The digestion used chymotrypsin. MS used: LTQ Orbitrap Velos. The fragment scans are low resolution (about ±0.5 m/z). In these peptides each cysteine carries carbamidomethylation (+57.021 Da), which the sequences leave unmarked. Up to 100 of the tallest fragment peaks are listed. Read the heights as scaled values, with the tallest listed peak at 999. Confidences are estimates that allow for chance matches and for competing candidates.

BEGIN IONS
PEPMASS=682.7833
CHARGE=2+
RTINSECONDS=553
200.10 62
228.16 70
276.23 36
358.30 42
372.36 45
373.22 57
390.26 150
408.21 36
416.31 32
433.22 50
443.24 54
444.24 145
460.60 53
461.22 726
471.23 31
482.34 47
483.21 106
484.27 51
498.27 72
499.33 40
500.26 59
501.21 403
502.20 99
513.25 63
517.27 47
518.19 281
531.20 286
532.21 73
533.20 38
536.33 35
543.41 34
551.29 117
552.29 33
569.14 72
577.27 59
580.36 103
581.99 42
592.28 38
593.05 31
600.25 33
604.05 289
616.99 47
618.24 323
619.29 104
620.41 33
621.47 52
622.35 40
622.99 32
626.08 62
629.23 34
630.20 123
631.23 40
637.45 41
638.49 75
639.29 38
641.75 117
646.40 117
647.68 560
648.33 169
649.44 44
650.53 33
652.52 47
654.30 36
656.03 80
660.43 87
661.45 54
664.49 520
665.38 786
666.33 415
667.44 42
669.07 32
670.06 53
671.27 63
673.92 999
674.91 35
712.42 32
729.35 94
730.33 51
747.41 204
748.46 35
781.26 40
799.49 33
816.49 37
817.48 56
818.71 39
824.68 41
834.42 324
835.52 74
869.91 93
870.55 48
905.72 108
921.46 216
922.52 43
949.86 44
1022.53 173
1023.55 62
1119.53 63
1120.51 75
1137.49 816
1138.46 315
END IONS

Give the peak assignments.
200.10 a2, 228.16 b2, 444.24 b4, 461.22 y8(2+), 531.20 y4 or b5, 618.24 y5 or b6, 673.92 precursor-H2O(2+), 729.35 b7-H2O or y6-H2O, 747.41 b7 or y6, 834.42 y7, 835.52 y7 iso1, 921.46 y8, 922.52 y8 iso1, 1022.53 y9, 1023.55 y9 iso1, 1119.53 y10-H2O, 1137.49 y10, 1138.46 y10 iso1

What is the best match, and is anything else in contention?
NIDTSSESPDHY (99%)

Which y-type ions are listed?
y7, y8, y9 and y10.